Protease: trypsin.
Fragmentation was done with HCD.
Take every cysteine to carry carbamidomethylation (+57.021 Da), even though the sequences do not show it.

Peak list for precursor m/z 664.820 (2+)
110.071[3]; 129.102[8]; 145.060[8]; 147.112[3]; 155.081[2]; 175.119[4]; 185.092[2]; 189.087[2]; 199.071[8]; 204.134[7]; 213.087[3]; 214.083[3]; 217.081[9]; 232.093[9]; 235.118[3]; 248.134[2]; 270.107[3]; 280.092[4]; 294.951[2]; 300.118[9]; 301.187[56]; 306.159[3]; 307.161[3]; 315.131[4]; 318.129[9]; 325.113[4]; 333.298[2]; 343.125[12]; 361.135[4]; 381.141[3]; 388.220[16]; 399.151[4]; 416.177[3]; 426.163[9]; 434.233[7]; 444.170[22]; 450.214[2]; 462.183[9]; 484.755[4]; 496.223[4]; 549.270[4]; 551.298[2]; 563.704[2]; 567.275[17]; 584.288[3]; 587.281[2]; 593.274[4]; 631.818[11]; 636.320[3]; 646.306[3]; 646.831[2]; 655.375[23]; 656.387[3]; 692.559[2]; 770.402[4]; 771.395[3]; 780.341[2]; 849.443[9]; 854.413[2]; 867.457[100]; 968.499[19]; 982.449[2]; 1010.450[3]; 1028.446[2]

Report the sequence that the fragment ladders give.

The precursor sits at m/z 664.820 with charge 2+, so the neutral mass is 1327.625 Da.

Stepping through the y ions from the C-terminus, beginning from water plus a proton (19.018):
y1 147.112: +128.094 = K
y2 204.134: +57.022 = G
y3 301.187: +97.053 = P
y4 388.220: +87.033 = S
y ion 655.375: +267.155 = a stretch of undetermined residues
y ion 770.402: +115.027 = D
y ion 867.457: +97.055 = P
y ion 968.499: +101.042 = T
Intact peptide (MH+) less the final y ion: 360.13 = a stretch of undetermined residues

b ions: N-terminus first, starting mass one proton (1.007):
b2 145.060: +144.053 = possibly G + S
b3 232.093: +87.033 = S
b4 361.135: +129.042 = E
b5 462.183: +101.048 = T
b ion 1028.446: +566.263 = a stretch of undetermined residues
Subtracting water and the last b ion from MH+: 282.18 = a stretch of undetermined residues

These singly charged ions give only part of the sequence: <144.053>SETPD<267.155>SPGK.

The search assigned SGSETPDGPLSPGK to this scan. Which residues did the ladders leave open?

SG accounts for the 144.053 gap (calc. 144.053).
GPL accounts for the 267.155 gap (calc. 267.158).
Its calculated mass is 1327.626 Da, and the precursor gives 1327.625.

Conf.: near certain
What each peak is:
| m/z | ion |
|---|---|
| 147.112 | y1 |
| 204.134 | y2 |
| 301.187 | y3 |
| 388.220 | y4 |
| 655.375 | y7 |
| 770.402 | y8 |
| 867.457 | y9 |
| 434.233 | y9++ |
| 968.499 | y10 |
| 484.755 | y10++ |
| 145.060 | b2 |
| 232.093 | b3 |
| 361.135 | b4 |
| 462.183 | b5 |
| 1028.446 | b11 |
| 129.102 | y1-H2O |
| 849.443 | y9-H2O |
| 214.083 | b3-H2O |
| 343.125 | b4-H2O |
| 444.170 | b5-H2O |
| 1010.450 | b11-H2O |
| 155.081 | internal-GP |
| 185.092 | internal-SP |
| 189.087 | internal-SE-CO |
| 199.071 | internal-SE-H2O |
| 213.087 | internal-PD |
| 217.081 | internal-SE |
| 270.107 | internal-PDG |
| 300.118 | internal-SET-H2O |
| 318.129 | internal-SET |
| 567.275 | internal-PDGPLS |